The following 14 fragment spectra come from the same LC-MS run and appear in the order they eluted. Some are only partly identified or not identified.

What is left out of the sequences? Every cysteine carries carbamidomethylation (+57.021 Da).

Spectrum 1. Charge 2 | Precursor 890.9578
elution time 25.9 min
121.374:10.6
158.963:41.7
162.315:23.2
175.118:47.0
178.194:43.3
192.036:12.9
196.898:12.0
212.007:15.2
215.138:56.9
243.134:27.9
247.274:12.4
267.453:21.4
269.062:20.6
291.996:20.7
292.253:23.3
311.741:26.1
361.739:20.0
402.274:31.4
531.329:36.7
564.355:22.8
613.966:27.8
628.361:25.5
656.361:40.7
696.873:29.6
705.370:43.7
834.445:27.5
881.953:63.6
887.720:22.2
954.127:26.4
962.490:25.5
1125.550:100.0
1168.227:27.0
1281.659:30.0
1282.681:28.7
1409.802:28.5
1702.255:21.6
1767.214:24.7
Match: ELEQK(me2)YQSSEEK(me2)AR
Estimated probability: 0.90
Cleavages seen: 9 of 13
Protein: Shootin-1 (Shtn1, Q8K2Q9)
Neutral mass: 1779.901 Da
Matched peaks: 1125.550 y_9 | 881.953 precursor-H2O(2+) | 215.138 a_2 | 175.118 y_1 | 705.370 y_11(2+) | 656.361 b_5 | 531.329 y_4 | 402.274 y_3 | 1281.659 y_10 | 243.134 b_2 | 834.445 y_7 | 962.490 y_8 | 628.361 a_5

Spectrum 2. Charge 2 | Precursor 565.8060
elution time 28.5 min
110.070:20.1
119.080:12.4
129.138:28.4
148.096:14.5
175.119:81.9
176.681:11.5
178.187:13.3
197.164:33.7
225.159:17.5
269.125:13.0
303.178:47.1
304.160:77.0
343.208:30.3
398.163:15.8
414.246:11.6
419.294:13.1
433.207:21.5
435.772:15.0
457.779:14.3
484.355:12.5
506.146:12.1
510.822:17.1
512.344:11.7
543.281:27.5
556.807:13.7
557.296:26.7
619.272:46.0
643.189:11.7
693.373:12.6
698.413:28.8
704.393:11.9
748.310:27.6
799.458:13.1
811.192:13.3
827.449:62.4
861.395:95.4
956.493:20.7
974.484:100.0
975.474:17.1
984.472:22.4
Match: (me2)-KLLEGEEER
Estimated probability: 0.70
Other possibilities: K(me2)LLEGEEER [0.20]
Neutral mass: 1129.597 Da
Matched peaks for the leading candidate: 974.484 y_8 | 861.395 y_7 | 175.119 y_1 | 304.160 y_2 | 827.449 b_7 | 619.272 y_5 | 698.413 b_6 | 129.138 a_1 | 748.310 y_6 | 557.296 precursor-NH3(2+) | 433.207 y_3 | 956.493 b_8 | 556.807 precursor-H2O(2+) | 799.458 a_7 | 512.344 b_4

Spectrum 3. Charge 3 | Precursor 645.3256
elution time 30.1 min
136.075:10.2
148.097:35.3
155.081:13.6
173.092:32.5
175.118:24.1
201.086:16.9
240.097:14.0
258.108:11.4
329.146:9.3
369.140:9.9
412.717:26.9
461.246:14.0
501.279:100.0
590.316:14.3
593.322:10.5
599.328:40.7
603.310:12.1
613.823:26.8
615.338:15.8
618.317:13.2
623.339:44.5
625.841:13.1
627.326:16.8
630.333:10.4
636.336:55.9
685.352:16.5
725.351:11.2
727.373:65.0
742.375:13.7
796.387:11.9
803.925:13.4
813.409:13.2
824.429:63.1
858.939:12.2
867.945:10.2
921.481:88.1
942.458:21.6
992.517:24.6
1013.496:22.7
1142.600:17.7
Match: AEQEQEAK(me2)APPPEPGATR
Estimated probability: 0.85
Other possibilities: anything else [0.15]
Cleavages seen: 8 of 17
Protein: Ran-binding protein 3 (Ranbp3, Q9CT10)
Neutral mass: 1932.955 Da
Matched peaks: 501.279 y_5 | 921.481 y_9 | 727.373 y_7 | 824.429 y_8 | 173.092 a_2 | 412.717 y_8(2+) | 992.517 y_10 | 175.118 y_1 | 1013.496 b_9 | 942.458 b_8 | 201.086 b_2 | 240.097 int(EQ-H2O) | 461.246 y_9(2+) | 155.081 int(PG) | 858.939 y_16-NH3(2+) | 258.108 int(EQ) | 329.146 b_3

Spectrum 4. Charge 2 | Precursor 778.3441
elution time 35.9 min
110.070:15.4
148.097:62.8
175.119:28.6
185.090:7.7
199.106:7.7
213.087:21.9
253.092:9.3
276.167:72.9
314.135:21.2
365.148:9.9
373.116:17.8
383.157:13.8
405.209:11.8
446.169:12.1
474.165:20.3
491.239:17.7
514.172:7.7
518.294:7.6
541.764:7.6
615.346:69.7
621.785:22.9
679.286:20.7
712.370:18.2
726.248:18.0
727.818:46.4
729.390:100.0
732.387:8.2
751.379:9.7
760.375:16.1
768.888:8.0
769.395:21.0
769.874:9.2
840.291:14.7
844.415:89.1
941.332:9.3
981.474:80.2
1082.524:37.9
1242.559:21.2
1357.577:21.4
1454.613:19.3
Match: no peptide assigned
Neutral mass: 1554.674 Da

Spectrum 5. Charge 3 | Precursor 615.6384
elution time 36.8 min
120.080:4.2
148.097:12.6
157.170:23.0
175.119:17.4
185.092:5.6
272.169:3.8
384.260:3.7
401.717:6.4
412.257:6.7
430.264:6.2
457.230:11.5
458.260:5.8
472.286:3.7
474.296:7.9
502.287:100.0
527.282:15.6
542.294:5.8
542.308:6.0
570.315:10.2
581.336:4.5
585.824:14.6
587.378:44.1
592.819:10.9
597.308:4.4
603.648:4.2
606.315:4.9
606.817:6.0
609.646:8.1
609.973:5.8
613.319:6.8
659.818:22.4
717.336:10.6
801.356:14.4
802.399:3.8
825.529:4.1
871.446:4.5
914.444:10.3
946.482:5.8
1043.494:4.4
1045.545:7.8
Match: no peptide assigned
Neutral mass: 1843.893 Da

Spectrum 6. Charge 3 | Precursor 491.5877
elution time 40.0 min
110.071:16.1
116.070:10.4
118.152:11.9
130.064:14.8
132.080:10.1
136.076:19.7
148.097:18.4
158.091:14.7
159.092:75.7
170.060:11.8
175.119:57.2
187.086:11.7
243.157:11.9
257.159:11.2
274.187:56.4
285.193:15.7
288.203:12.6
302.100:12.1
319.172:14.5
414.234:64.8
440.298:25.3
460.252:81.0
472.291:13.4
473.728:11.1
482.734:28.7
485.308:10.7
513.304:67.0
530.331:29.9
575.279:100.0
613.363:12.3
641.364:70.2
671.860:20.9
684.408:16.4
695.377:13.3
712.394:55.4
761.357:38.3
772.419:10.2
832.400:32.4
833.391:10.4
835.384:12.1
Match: K(me2)QEVQAWDGEVR
Estimated probability: 0.85
Other possibilities: anything else [0.15]
Cleavages seen: 9 of 11
Protein: Ubiquitin carboxyl-terminal hydrolase 5 (Usp5, P56399)
Neutral mass: 1471.741 Da
Matched peaks: 575.279 y_5 | 460.252 y_4 | 159.092 immonium W | 641.364 b_5 | 513.304 b_4 | 414.234 b_3 | 175.119 y_1 | 274.187 y_2 | 712.394 b_6 | 761.357 y_6 | 832.400 y_7 | 684.408 a_6 | 285.193 b_2 | 158.091 y_1-NH3 | 695.377 b_6-NH3 | 613.363 a_5 | 302.100 int(DGE) | 257.159 b_4(2+) | 485.308 a_4

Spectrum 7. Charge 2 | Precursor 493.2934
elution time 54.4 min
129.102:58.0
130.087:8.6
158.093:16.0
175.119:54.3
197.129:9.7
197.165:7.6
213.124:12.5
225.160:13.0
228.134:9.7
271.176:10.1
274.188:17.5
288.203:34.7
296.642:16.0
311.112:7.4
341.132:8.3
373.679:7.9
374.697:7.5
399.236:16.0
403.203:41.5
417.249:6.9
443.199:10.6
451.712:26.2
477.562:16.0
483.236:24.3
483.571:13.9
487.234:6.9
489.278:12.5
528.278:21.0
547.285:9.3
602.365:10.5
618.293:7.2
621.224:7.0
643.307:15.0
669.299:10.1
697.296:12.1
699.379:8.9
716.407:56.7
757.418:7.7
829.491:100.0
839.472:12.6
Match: (me2)-QINLSNIR
Estimated probability: 0.90
Cleavages seen: 6 of 7
Protein: Staphylococcal nuclease domain-containing protein 1 (Snd1, Q78PY7)
Neutral mass: 984.572 Da
Matched peaks: 829.491 y_7 | 129.102 a_1 | 716.407 y_6 | 175.119 y_1 | 288.203 y_2 | 158.093 y_1-NH3 | 489.278 y_4 | 602.365 y_5 | 271.176 y_2-NH3 | 228.134 int(IN) | 699.379 y_6-NH3

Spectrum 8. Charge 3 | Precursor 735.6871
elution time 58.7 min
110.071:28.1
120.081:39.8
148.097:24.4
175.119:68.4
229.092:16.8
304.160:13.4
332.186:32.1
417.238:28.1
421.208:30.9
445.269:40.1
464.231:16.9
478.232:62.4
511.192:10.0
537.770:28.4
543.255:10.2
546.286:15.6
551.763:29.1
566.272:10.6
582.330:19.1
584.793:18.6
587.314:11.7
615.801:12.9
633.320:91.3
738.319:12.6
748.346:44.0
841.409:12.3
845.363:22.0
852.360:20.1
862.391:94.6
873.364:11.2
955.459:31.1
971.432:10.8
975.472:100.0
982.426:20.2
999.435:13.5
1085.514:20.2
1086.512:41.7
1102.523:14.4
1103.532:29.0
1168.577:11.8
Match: (me2+4)-ANNLHSGDNFQLNDSEIER
Estimated probability: 0.90
Cleavages seen: 13 of 18
Protein: Oxysterol-binding protein-related protein 8 (Osbpl8, B9EJ86)
Neutral mass: 2204.039 Da
Matched peaks: 975.472 y_8 | 862.391 y_7 | 633.320 y_5 | 175.119 y_1 | 478.232 b_9(2+) | 748.346 y_6 | 1086.512 y_9-NH3 | 445.269 b_4 | 120.081 immonium F | 332.186 b_3 | 955.459 b_9 | 421.208 b_8(2+) | 551.763 b_10(2+) | 1103.532 y_9 | 110.071 immonium H | 845.363 y_7-NH3 | 582.330 b_5 | 229.092 int(NN) | 546.286 y_4 | 1102.523 b_10 | 304.160 y_2 | 841.409 b_8 | 543.255 b_10-NH3(2+)

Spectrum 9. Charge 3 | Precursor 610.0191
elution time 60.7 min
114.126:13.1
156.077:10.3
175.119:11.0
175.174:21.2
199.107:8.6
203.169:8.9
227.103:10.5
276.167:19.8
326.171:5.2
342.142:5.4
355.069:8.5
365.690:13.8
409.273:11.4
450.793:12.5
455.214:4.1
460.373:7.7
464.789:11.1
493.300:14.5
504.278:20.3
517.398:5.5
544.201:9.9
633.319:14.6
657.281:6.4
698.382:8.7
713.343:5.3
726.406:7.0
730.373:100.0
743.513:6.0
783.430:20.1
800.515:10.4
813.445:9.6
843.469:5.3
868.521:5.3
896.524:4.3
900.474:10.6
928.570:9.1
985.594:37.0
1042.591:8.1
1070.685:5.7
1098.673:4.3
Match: (me2+4)-GLPK(me2+4)GPEGQGLPEVETR
Estimated probability: 0.90
Cleavages seen: 11 of 16
Protein: Coiled-coil domain-containing protein 93 (Ccdc93, Q7TQK5)
Neutral mass: 1827.035 Da
Matched peaks: 730.373 y_6 | 985.594 b_10 | 175.174 a_2 | 504.278 y_4 | 276.167 y_2 | 633.319 y_5 | 493.300 b_10(2+) | 365.690 y_6(2+) | 464.789 b_9(2+) | 175.119 y_1 | 900.474 y_8 | 227.103 int(PE) | 800.515 b_8 | 813.445 y_15(2+) | 928.570 b_9 | 203.169 b_2 | 199.107 int(PE-CO) | 460.373 b_4 | 1070.685 a_11 | 517.398 b_5 | 713.343 y_6-NH3 | 326.171 int(PEV) | 1098.673 b_11 | 455.214 int(PEVE)

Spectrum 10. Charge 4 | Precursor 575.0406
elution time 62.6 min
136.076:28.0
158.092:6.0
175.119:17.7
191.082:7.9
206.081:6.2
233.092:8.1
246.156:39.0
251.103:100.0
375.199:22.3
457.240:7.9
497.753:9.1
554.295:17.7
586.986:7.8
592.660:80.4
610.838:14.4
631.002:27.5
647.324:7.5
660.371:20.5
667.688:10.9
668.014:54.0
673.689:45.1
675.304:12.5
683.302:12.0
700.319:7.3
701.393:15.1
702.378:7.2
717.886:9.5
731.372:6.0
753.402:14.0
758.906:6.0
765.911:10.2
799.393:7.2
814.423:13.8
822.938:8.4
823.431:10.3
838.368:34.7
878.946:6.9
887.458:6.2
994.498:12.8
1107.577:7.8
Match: DYQDNK(me2)ADVILK(me2)YNADEAR
Estimated probability: 0.80
Other possibilities: anything else [0.20]
Neutral mass: 2296.133 Da
Matched peaks: 251.103 a_2 | 592.660 y_15(3+) | 673.689 y_17(3+) | 246.156 y_2 | 838.368 y_7 | 136.076 immonium Y | 631.002 y_16(3+) | 375.199 y_3 | 660.371 y_11(2+) | 175.119 y_1 | 554.295 y_9(2+) | 610.838 y_10(2+) | 753.402 y_13(2+) | 994.498 y_8 | 675.304 y_6 | 717.886 y_12(2+) | 497.753 y_8(2+) | 457.240 int(DNK(me2)A) | 1107.577 y_9 | 158.092 y_1-NH3

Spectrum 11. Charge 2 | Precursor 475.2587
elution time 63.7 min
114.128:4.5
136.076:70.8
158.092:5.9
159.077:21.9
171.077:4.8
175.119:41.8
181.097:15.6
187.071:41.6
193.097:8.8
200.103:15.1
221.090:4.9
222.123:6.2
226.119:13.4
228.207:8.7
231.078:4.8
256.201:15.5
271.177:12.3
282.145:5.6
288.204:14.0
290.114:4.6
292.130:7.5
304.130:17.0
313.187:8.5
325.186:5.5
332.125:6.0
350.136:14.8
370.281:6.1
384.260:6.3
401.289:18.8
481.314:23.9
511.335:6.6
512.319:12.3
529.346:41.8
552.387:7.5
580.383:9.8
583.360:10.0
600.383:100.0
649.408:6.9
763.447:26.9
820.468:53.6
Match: no reliable match
Neutral mass: 948.503 Da

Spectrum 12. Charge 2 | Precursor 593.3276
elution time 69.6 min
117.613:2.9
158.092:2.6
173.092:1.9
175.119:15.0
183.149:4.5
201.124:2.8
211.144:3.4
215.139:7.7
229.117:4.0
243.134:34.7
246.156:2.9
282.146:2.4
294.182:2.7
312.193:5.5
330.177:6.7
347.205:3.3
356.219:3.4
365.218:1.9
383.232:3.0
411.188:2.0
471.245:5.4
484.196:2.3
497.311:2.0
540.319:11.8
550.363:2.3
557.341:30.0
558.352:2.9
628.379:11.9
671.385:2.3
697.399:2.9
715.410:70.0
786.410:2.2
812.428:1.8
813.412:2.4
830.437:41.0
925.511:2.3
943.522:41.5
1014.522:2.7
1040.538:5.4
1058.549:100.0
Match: unassigned
Neutral mass: 1184.641 Da

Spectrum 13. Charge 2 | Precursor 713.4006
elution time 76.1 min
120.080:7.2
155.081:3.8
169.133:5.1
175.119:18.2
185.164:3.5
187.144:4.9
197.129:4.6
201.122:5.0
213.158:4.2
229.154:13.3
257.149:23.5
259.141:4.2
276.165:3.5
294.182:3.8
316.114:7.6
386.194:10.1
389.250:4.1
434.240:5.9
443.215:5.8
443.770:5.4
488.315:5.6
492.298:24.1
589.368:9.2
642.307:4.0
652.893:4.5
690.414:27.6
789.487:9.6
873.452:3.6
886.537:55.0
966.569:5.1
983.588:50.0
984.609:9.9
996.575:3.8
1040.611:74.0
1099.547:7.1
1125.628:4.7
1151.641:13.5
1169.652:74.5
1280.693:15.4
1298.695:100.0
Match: LE(me)EGPPVTTVLTR
Estimated probability: 0.65
Other possibilities: anything else [0.35]
Neutral mass: 1424.787 Da
Matched peaks: 1169.652 y_11 | 1040.611 y_10 | 886.537 y_8 | 983.588 y_9 | 690.414 y_6 | 492.298 y_9(2+) | 257.149 b_2 | 175.119 y_1 | 1151.641 y_11-H2O | 229.154 a_2 | 386.194 b_3 | 789.487 y_7 | 589.368 y_5 | 443.215 b_4 | 488.315 y_4 | 443.770 y_8(2+) | 169.133 int(PV-CO) | 966.569 y_9-NH3 | 201.122 int(VT) | 197.129 int(PV) | 259.141 y_2-NH3 | 213.158 int(VL) | 389.250 y_3 | 294.182 int(PPV) | 155.081 int(GP) | 185.164 int(VL-CO) | 276.165 y_2

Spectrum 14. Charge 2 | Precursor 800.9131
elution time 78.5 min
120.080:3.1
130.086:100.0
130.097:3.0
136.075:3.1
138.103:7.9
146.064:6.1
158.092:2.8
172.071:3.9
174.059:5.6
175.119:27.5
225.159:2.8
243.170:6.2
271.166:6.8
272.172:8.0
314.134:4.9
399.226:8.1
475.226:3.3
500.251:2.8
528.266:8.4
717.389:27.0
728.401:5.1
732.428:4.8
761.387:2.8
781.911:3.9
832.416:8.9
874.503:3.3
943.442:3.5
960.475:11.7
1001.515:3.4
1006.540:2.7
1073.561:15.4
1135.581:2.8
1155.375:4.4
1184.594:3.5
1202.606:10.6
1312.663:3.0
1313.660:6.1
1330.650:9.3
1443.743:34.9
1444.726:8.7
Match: (me2)-ELQELQDSLNVER
Estimated probability: 0.90
Cleavages seen: 8 of 12
Protein: Nucleoprotein TPR (Tpr, F6ZDS4)
Neutral mass: 1599.812 Da
Matched peaks: 130.086 a_1 | 1443.743 y_12 | 175.119 y_1 | 717.389 y_6 | 1073.561 y_9 | 960.475 y_8 | 1202.606 y_10 | 1330.650 y_11 | 832.416 y_7 | 528.266 b_4 | 399.226 b_3 | 271.166 b_2 | 243.170 a_2 | 943.442 y_8-NH3 | 1184.594 y_10-H2O | 500.251 y_4-NH3 | 158.092 y_1-NH3

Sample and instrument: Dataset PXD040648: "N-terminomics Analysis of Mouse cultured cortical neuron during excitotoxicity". Sample: Mus musculus. Sample conditions: strain: C57BL/6; material: primary cortical neurons (embryonic, 7 days in vitro); medium: neurobasal medium with B27; extract: N-terminal peptide enrichment (TAILS); fraction: fraction 1. For digestion, trypsin was used. Acquired on LTQ Orbitrap with HCD.